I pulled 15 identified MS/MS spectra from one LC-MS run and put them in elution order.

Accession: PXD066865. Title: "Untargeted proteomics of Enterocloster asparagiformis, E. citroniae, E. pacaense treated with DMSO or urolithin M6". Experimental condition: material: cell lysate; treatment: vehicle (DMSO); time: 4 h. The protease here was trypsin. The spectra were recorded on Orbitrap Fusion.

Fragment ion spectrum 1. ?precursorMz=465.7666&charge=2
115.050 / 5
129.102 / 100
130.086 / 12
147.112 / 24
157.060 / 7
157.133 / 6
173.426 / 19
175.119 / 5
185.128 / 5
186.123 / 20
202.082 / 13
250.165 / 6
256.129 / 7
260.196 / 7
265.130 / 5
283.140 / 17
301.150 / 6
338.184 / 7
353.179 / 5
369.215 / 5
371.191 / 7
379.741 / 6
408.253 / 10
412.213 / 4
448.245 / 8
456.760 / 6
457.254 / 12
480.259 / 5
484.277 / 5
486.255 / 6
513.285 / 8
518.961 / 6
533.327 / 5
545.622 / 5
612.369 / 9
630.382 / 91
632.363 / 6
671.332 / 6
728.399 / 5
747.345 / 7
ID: DGKPTATIK (prob. 0.99)
Calculated mass: 929.5182 Da | Bond coverage: 6 of 8 | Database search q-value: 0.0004 | Order not shown by the fragments: T5-T7
Peaks accounted for:
mz,ion
147.11,y1+ +K
260.20,y2+ +I
533.33,y5+ +TAT
630.38,y6+ +P
379.74,y7++ +K
408.25,y8++ +G
301.15,b3+ +DGK
671.33,b7+
129.10,y1-H2O+
130.09,y1-NH3+
612.37,y6-H2O+
283.14,b3-H2O+
456.76,p-H2O++
457.25,p-NH3++
186.12,int(GK)
371.19,int(PTAT)
484.28,int(PTATI)

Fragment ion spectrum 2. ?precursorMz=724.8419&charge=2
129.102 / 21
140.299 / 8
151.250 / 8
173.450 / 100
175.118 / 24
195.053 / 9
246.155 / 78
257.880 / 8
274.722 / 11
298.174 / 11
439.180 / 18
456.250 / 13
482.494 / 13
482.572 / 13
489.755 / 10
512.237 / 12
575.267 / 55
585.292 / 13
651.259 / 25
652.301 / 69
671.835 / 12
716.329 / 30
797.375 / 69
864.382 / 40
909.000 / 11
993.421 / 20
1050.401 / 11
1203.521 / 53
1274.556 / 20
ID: IADREPDNYEAR (prob. 0.99)
Calculated mass: 1447.6692 Da | Bond coverage: 6 of 11 | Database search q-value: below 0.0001 | Order not shown by the fragments: I1-D3, P6-D7, N8-E10
Peaks accounted for:
mz,ion
175.12,y1+ +R
246.16,y2+ +A
652.30,y5+ +NYE
864.38,y7+ +PD
993.42,y8+ +E
575.27,y9++ +R
456.25,b4+
585.29,b5+ +E
797.38,b7+ +PD
1203.52,b10+ +NYE
1274.56,b11+ +A
716.33,p-NH3++

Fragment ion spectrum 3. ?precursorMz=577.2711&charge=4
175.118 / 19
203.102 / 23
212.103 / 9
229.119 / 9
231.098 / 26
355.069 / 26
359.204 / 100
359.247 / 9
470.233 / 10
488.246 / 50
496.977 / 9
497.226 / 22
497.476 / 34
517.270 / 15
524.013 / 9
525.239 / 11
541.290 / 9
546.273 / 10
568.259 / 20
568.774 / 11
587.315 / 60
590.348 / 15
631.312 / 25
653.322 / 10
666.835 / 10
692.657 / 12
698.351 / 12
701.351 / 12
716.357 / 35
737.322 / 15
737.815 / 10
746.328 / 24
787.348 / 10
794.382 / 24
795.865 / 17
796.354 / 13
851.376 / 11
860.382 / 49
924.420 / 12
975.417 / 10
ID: TEEKENEDGTKETVEVEPSR (prob. 0.90)
Calculated mass: 2305.0557 Da | Bond coverage: 7 of 19 | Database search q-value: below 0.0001 | Order not shown by the fragments: T1-E2, E3-T13, P18-S19
Peaks accounted for:
mz,ion
175.12,y1+ +R
359.20,y3+ +PS
488.25,y4+ +E
587.32,y5+ +V
716.36,y6+ +E
692.66,y18+++
231.10,b2+ +TE
746.33,b13++
795.87,b14++ +V
860.38,b15++ +E
470.23,y4-H2O+
698.35,y6-H2O+
737.32,b13-H2O++
737.82,b13-NH3++
787.35,b14-NH3++
851.38,b15-H2O++
203.10,a2+
229.12,int(VE)

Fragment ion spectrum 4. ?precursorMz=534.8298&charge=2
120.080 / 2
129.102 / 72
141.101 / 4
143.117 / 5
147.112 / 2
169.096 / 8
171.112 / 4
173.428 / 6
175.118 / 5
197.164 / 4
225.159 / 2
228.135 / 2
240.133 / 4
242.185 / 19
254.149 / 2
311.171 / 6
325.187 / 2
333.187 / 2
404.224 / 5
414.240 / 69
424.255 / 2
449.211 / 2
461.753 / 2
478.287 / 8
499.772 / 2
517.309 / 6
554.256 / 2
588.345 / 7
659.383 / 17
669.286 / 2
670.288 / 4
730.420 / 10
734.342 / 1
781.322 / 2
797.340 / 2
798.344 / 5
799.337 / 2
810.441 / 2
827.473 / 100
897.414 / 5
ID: LKPAAAIASAR (prob. 0.99)
Calculated mass: 1067.6451 Da | Bond coverage: 9 of 10 | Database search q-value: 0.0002 | Order not shown by the fragments: S9-A10
Peaks accounted for:
mz,ion
175.12,y1+ +R
333.19,y3+ +SA
404.22,y4+ +A
517.31,y5+ +I
588.35,y6+ +A
659.38,y7+ +A
730.42,y8+ +A
827.47,y9+ +P
414.24,y9++
478.29,y10++ +K
242.19,b2+ +LK
810.44,y9-NH3+
225.16,b2-NH3+
141.10,int(PA-CO)
169.10,int(PA)
240.13,int(PAA)
311.17,int(PAAA)
424.26,int(PAAAI)

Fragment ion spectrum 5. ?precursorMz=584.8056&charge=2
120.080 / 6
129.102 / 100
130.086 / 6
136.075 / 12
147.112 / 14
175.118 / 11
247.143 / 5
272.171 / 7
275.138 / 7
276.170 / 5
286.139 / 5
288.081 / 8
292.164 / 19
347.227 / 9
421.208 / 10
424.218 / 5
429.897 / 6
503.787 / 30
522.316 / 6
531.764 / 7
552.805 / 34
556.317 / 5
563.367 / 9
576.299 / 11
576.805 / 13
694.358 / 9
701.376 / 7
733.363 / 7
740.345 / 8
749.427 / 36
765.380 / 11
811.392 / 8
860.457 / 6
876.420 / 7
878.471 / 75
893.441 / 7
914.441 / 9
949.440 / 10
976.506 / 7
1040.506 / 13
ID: KFQGVM(+15.99)DSLK (prob. 0.99)
Calculated mass: 1167.5958 Da | Bond coverage: 5 of 9 | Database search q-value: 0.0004 | Order not shown by the fragments: G4-D7, S8-L9
Peaks accounted for:
mz,ion
147.11,y1+ +K
347.23,y3+ +SL
765.38,y7+
893.44,y8+ +Q
1040.51,y9+ +F
276.17,b2+ +KF
129.10,y1-H2O+
130.09,y1-NH3+
876.42,y8-NH3+
976.51,y9-CH4SO+
552.81,p-CH4SO++
120.08,immonium F
Probable co-eluting peptide: YKEGEFKLR/2 at m/z 585.32, with y1+ 175.12, b2+ 292.16, b3+ 421.21, y4+ 563.37, y6+ 749.43, y7+ 878.47

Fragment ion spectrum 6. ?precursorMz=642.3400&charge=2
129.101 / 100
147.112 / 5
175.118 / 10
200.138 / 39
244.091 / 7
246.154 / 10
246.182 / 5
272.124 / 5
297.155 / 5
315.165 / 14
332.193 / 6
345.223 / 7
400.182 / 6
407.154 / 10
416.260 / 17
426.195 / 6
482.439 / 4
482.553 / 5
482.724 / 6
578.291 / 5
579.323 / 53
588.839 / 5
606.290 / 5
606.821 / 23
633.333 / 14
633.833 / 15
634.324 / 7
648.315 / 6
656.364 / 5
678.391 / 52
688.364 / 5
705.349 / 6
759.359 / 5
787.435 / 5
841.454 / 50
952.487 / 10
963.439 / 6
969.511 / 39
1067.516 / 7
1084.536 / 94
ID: AKDQYVYAVAR (prob. 0.99)
Calculated mass: 1282.6670 Da | Bond coverage: 10 of 10 | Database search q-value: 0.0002 | Order not shown by the fragments: none
Peaks accounted for:
mz,ion
175.12,y1+ +R
246.15,y2+ +A
345.22,y3+ +V
416.26,y4+ +A
579.32,y5+ +Y
678.39,y6+ +V
841.45,y7+ +Y
969.51,y8+ +Q
1084.54,y9+ +D
606.82,y10++ +K
200.14,b2+ +AK
315.17,b3+ +D
606.29,b5+ +QY
705.35,b6+ +V
952.49,y8-NH3+
1067.52,y9-NH3+
297.16,b3-H2O+
426.20,b4-NH3+
578.29,a5+
633.33,p-H2O++
244.09,int(DQ)
407.15,int(DQY)
633.83,p-H2O++ iso1

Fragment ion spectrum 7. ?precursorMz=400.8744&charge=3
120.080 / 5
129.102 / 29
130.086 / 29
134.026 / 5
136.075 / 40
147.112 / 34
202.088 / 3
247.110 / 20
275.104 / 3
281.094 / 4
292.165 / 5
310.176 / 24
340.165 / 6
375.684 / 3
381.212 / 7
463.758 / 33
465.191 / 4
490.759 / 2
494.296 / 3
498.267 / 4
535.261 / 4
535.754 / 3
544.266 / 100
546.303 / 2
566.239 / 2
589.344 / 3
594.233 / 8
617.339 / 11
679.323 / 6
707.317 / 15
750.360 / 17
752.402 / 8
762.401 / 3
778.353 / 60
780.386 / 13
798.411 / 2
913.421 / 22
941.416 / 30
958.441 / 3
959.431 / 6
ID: IC[+58.0055]FRELAYK (prob. 0.90)
Peaks accounted for:
mz,ion
147.11,y1+ +K
310.18,y2+ +Y
381.21,y3+ +A
494.30,y4+ +L
463.76,y7++ +FRE
544.27,y8++ +C[+58.0055]
275.10,b2+ +IC[+58.0055]
707.32,b5+ +FRE
129.10,y1-H2O+
130.09,y1-NH3+
292.17,y2-H2O+
535.26,y8-H2O++
535.75,y8-NH3++
247.11,a2+
679.32,a5+
465.19,int(C[+58.0055]FR)
546.30,int(FREL)
594.23,int(C[+58.0055]FRE)
120.08,immonium F
136.08,immonium Y

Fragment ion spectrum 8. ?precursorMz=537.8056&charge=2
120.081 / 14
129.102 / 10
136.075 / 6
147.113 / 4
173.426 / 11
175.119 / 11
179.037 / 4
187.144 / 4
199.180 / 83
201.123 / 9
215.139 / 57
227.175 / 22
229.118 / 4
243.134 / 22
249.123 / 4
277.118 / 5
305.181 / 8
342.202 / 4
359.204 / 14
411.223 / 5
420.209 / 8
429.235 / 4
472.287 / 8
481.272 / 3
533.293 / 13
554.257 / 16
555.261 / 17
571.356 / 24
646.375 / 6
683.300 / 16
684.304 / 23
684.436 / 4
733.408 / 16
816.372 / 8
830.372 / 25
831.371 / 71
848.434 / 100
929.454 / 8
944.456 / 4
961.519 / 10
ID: LIDSILDSAK (prob. 0.99)
Calculated mass: 1073.5968 Da | Bond coverage: 8 of 9 | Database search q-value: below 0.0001 | Order not shown by the fragments: S8-A9
Peaks accounted for:
mz,ion
147.11,y1+ +K
305.18,y3+ +SA
420.21,y4+ +D
533.29,y5+ +L
646.38,y6+ +I
733.41,y7+ +S
848.43,y8+ +D
961.52,y9+ +I
227.18,b2+ +LI
342.20,b3+ +D
429.24,b4+ +S
129.10,y1-H2O+
201.12,y2-NH3+
411.22,b4-H2O+
199.18,a2+
Probable co-eluting peptide: DLTEDKNIIVIPSR/3 at m/z 538.30, with y1+ 175.12, b2+ 229.12, y3+ 359.20, y4+ 472.29, y5+ 571.36, y6+ 684.44, b7+ 816.37, b8+ 929.45

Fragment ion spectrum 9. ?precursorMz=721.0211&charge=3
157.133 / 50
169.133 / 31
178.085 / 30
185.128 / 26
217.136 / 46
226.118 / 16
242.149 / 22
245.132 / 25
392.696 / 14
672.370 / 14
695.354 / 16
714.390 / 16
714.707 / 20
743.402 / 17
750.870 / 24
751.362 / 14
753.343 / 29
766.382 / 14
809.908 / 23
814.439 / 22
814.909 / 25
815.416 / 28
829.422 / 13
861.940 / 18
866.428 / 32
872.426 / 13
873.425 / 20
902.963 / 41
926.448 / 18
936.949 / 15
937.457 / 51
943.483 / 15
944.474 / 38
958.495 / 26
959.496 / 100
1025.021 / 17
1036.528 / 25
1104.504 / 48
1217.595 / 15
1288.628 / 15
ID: DKDAISATAALC[+58.0055]EAAAYYKK (prob. 0.90)
Peaks accounted for:
mz,ion
672.37,y5+
743.40,y6+ +A
814.44,y7+ +A
943.48,y8+ +E
1104.50,y9+ +C[+58.0055]
1217.60,y10+ +L
1288.63,y11+ +A
766.38,y14++ +ATA
809.91,y15++ +S
866.43,y16++ +I
873.43,b9+
944.47,b10+ +A
226.12,b2-H2O+
392.70,b8-H2O++
926.45,b10-H2O+

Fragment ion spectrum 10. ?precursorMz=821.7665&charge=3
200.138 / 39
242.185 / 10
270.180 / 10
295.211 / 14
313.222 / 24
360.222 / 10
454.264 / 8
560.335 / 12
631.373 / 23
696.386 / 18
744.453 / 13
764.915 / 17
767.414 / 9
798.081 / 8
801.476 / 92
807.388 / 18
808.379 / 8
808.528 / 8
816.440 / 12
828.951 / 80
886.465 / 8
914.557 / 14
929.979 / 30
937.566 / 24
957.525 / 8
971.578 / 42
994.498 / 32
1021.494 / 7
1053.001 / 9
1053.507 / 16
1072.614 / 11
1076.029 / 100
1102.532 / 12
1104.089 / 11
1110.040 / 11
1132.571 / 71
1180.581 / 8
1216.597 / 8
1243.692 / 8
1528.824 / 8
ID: AKIYESDPFARLDQEGVGQLVK (prob. 0.90)
Calculated mass: 2462.2805 Da | Bond coverage: 9 of 21 | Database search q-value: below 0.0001 | Order not shown by the fragments: P8-D13, Q14-Q19, L20-K22
Peaks accounted for:
mz,ion
957.53,y9+
828.95,y15++
886.47,y16++ +D
929.98,y17++ +S
994.50,y18++ +E
1076.03,y19++ +Y
1132.57,y20++ +I
798.08,y21+++ +K
200.14,b2+ +AK
313.22,b3+ +I
807.39,b7+
1053.00,b19++
295.21,b3-H2O+
1053.51,b19++ iso1
Probable co-eluting peptide: LKPGSVIIEPTSGNTGIGLASIAAAK/3 at m/z 822.47, with b2+ 242.19, y4+ 360.22, y6+ 560.34, y7+ 631.37, y8+ 744.45, y9+ 801.48, b8+ 808.53, y10+ 914.56, b9+ 937.57, y11+ 971.58, y14+ 1243.69, y17+ 1528.82

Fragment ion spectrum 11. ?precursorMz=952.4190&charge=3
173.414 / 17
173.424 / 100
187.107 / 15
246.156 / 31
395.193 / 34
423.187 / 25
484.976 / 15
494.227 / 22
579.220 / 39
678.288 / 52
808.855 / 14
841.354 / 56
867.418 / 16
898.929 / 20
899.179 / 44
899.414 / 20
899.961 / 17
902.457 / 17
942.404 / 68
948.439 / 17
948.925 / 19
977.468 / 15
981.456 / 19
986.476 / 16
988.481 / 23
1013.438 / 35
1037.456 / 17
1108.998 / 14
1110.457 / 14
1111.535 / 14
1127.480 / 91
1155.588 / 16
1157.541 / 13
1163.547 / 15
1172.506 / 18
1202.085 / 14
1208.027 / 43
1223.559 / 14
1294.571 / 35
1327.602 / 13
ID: EPDVAEEERWASESINATYVGC[+58.0055]DAR (prob. 0.90)
Peaks accounted for:
mz,ion
246.16,y2+ +AR
579.22,y5+ +GC[+58.0055]D
678.29,y6+ +V
841.35,y7+ +Y
942.40,y8+ +T
1013.44,y9+ +A
1127.48,y10+ +N
1327.60,y12+ +SI
1172.51,y20++
1208.03,y21++ +A
1110.46,y10-NH3+
423.19,b4-H2O+
494.23,b5-H2O+
1037.46,b9-H2O+
1294.57,b11-H2O+
948.44,b17-H2O++
948.93,b17-NH3++

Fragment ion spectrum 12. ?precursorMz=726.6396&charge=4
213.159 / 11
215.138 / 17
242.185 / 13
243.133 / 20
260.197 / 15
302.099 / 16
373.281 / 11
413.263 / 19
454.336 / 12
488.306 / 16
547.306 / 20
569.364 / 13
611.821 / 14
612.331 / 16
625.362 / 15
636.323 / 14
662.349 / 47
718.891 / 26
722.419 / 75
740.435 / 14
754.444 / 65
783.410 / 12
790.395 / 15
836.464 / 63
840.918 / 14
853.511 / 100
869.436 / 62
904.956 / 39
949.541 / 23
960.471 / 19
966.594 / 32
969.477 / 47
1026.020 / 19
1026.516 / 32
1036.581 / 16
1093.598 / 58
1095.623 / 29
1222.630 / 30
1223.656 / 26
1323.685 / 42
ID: IKVLDGQVLEAGDELTEGSINPHDILK (prob. 0.99)
Calculated mass: 2902.5288 Da | Bond coverage: 22 of 26 | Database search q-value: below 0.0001 | Order not shown by the fragments: I1-K2, V3-L4, G6-Q7, L26-K27
Peaks accounted for:
mz,ion
260.20,y2+ +LK
373.28,y3+ +I
488.31,y4+ +D
625.36,y5+ +H
722.42,y6+ +P
836.46,y7+ +N
949.54,y8+ +I
1036.58,y9+ +S
1093.60,y10+ +G
547.31,y10++
1222.63,y11+ +E
611.82,y11++
1323.69,y12+ +T
662.35,y12++
718.89,y13++ +L
783.41,y14++ +E
840.92,y15++ +D
869.44,y16++ +G
904.96,y17++ +A
969.48,y18++ +E
1026.02,y19++ +L
242.19,b2+ +IK
454.34,b4+ +VL
569.36,b5+ +D
754.44,b7+ +GQ
853.51,b8+ +V
966.59,b9+ +L
1095.62,b10+ +E
960.47,y18-H2O++
213.16,int(VL)
215.14,int(LT)
243.13,int(LE)
302.10,int(GDE)
1026.52,y19++ iso1

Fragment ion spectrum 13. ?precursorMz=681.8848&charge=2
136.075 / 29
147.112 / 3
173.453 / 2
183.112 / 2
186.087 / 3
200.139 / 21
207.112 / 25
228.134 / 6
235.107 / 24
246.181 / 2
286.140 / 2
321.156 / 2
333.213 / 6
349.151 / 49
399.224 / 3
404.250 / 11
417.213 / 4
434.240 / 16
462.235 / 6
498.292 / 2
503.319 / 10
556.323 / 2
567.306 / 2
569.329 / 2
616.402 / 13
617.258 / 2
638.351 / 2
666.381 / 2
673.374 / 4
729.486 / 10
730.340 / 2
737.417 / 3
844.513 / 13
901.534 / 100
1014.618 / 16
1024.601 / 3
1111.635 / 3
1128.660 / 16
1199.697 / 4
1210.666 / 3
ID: YANIGDIIVASVK (prob. 0.99)
Calculated mass: 1361.7555 Da | Bond coverage: 12 of 12 | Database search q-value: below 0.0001 | Order not shown by the fragments: none
Peaks accounted for:
mz,ion
147.11,y1+ +K
246.18,y2+ +V
333.21,y3+ +S
404.25,y4+ +A
503.32,y5+ +V
616.40,y6+ +I
729.49,y7+ +I
844.51,y8+ +D
901.53,y9+ +G
1014.62,y10+ +I
1128.66,y11+ +N
1199.70,y12+ +A
235.11,b2+ +YA
349.15,b3+ +N
462.24,b4+ +I
1111.64,y11-NH3+
556.32,y11-NH3++
617.26,b6-NH3+
730.34,b7-NH3+
207.11,a2+
321.16,a3+
434.24,a4+
673.37,p-NH3++
186.09,int(AN)
200.14,int(NI-CO)
228.13,int(NI)
286.14,int(IGD)
399.22,int(IGDI)
136.08,immonium Y

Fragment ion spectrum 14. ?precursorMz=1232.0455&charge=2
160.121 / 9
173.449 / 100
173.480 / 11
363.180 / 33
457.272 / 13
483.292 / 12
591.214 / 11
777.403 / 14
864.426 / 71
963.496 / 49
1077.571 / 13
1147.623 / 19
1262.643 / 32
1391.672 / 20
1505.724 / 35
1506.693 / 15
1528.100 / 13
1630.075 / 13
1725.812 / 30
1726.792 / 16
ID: AAAC[+58.0055]ESFGYNEDAIVSSDVIGMR (prob. 0.90)
Peaks accounted for:
mz,ion
363.18,y3+ +GMR
777.40,y7+
864.43,y8+ +S
963.50,y9+ +V
1147.62,y11+ +AI
1262.64,y12+ +D
1391.67,y13+ +E
1505.72,y14+ +N
1725.81,y16+ +GY
591.21,b6+

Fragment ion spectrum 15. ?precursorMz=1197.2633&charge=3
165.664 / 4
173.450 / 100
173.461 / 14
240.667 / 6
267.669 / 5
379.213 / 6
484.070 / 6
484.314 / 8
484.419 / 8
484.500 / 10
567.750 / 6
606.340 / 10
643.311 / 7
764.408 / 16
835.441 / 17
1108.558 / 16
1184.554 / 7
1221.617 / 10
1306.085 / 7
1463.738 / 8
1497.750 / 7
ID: GQAHIQSSFNNTIVTLTDAQGNALSWASAGGLGFR (prob. 0.90)
Calculated mass: 3588.7710 Da | Bond coverage: 10 of 34 | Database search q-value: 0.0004 | Order not shown by the fragments: G1-N11, I13-V14, T15-Q20, G21-A23, S25-W26, S28-A29, G30-L32, G33-R35
Peaks accounted for:
mz,ion
379.21,y3+ +GFR
606.34,y6+ +GGL
764.41,y8+ +SA
835.44,y9+ +A
1108.56,y11+ +SW
1221.62,y12+ +L
1463.74,y15+ +GNA
1184.55,b11+
643.31,b12++ +T
1497.75,b14+ +IV